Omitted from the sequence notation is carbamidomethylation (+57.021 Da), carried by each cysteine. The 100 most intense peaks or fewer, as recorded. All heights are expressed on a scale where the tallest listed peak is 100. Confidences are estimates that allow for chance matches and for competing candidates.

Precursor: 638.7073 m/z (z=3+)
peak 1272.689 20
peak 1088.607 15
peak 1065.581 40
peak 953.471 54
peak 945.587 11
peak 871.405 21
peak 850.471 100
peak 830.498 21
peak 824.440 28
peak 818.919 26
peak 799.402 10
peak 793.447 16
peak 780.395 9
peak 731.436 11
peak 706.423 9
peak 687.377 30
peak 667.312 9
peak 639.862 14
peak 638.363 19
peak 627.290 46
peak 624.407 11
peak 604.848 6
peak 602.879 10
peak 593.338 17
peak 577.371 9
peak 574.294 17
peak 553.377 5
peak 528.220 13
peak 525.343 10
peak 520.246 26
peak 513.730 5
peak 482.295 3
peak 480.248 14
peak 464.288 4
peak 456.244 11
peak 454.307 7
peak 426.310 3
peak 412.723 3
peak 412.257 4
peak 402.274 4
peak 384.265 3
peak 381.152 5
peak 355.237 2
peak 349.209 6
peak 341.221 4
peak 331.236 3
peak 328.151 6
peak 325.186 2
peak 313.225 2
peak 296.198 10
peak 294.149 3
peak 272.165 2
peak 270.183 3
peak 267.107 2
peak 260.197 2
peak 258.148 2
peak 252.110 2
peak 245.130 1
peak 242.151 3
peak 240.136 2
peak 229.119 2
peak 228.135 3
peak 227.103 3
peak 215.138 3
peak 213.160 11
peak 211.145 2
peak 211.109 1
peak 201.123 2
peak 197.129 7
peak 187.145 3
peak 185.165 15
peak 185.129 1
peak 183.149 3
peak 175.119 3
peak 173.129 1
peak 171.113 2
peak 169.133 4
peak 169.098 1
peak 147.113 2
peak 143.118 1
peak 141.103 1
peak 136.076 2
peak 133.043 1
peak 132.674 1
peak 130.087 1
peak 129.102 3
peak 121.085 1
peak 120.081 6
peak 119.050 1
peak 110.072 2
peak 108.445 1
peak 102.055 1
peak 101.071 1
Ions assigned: 147.113 -> y1 | 349.209 -> y3 | 480.248 -> y4 | 593.338 -> y5 | 706.423 -> y6 | 793.447 -> y7 | 850.471 -> y8 | 213.160 -> b2 | 341.221 -> b4 | 454.307 -> b5 | 553.377 -> b6 | 624.407 -> b7 | 129.102 -> y1-H2O | 130.087 -> y1-NH3 | 1272.689 -> y12-H2O | 185.165 -> a2 | 313.225 -> a4 | 426.310 -> a5 | 242.151 -> int. LAG | 270.183 -> int. GLV | 328.151 -> int. PET | 355.237 -> int. LAGL | 102.055 -> imm. E
Candidate peptides:
1) VLAGLVAPETLGSLLMTTK (confident, 99%)
Monoisotopic mass: 1913.0907 Da
Share of listed intensity explained: 31%
Backbone bonds with an ion: 12 of 18
Precursor neutral mass: 1913.100 Da
Further peaks fit a co-eluting peptide: NHEFVPFPLVESIAALK [z=3] - 252.110 -> b2 | 260.197 -> y2 | 331.236 -> y3 | 381.152 -> b3 | 402.274 -> y4 | 528.220 -> b4 | 627.290 -> b5 | 731.436 -> y7 | 830.498 -> y8

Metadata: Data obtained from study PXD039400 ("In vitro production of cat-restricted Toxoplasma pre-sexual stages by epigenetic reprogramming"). Species in the dataset: Homo sapiens and Toxoplasma gondii RH. The sample: strain: RH AP2XII-1 mAID / AP2XI-2 mAID; material: infected human foreskin fibroblast cells; genotype: AP2XII-1 and AP2XI-2 conditional double knockdown (auxin-inducible degron); treatment: indole-3-acetic acid (AP2 depletion); time: 48 h; medium: DMEM with 10% fetal bovine serum. Protease: trypsin. The measurements were made on Q Exactive HF.